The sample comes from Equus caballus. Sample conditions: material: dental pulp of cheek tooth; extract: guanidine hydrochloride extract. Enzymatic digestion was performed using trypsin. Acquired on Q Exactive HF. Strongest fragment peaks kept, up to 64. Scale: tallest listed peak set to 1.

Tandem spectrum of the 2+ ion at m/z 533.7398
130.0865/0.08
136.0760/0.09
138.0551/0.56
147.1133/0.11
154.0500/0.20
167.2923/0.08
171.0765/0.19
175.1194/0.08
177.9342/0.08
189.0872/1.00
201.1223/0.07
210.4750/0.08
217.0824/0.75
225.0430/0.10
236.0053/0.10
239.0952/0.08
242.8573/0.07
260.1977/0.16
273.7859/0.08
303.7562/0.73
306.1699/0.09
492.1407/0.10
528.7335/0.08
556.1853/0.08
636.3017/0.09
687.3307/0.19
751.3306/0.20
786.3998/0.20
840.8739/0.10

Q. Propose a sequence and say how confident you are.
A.
* SEVDM[Oxidation]NDIK - 99%

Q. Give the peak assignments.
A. 130.09 y1-NH3 | 147.11 y1 | 189.09 a2 | 217.08 b2 | 260.20 y2 | 492.14 DM[Oxidation]ND internal | 636.30 y5 | 687.33 y6-CH4SO | 751.33 y6 | 786.40 y7-CH4SO

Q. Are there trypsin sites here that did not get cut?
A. No site was missed.

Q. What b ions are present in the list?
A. b2.